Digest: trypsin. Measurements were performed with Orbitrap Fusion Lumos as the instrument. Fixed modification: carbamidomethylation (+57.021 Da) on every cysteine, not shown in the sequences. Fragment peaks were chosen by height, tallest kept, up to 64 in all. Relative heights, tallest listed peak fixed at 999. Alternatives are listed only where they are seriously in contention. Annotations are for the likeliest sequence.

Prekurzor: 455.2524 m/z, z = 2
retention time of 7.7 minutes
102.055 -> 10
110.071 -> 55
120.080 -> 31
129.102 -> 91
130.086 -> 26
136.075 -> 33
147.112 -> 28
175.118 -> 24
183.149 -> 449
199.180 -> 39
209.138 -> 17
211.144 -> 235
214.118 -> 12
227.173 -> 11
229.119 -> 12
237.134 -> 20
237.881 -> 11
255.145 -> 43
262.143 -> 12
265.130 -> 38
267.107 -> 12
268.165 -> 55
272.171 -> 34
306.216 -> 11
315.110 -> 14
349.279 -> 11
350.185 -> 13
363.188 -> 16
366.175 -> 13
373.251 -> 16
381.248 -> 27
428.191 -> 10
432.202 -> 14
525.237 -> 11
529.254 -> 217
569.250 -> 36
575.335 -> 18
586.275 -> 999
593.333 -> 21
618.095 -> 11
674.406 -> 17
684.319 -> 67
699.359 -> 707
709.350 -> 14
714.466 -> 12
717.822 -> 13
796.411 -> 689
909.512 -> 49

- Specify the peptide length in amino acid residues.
  Length: 8 residues.

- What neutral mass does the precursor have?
  The value is 908.490 Da, the product of (m/z − 1.00728) and 2.

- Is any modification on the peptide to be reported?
  No reportable modification.

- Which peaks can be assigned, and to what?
  175.118 y1; 183.149 a2; 211.144 b2; 255.145 y2-NH3; 265.130 y4^2+; 268.165 internal PLG; 272.171 y2; 306.216 b3-H2O; 315.110 internal GPC; 350.185 y6^2+; 381.248 b4; 432.202 y3; 529.254 y4; 569.250 y5-NH3; 586.275 y5; 699.359 y6; 796.411 y7

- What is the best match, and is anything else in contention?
  * LPLGPCPR (confidence 99%)

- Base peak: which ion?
  The peak at m/z 586.275 belongs to y5, i.e. the last 5 residues (GPCPR), charge 1+.

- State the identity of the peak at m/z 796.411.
  Assignment for m/z 796.411: y7, i.e. the last 7 residues (PLGPCPR), charge 1+.

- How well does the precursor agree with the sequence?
  The calculated value is m/z 455.2524, and the resulting error is 0.0 ppm.

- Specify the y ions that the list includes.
  y1, y2, y3, y4, y5, y6 and y7.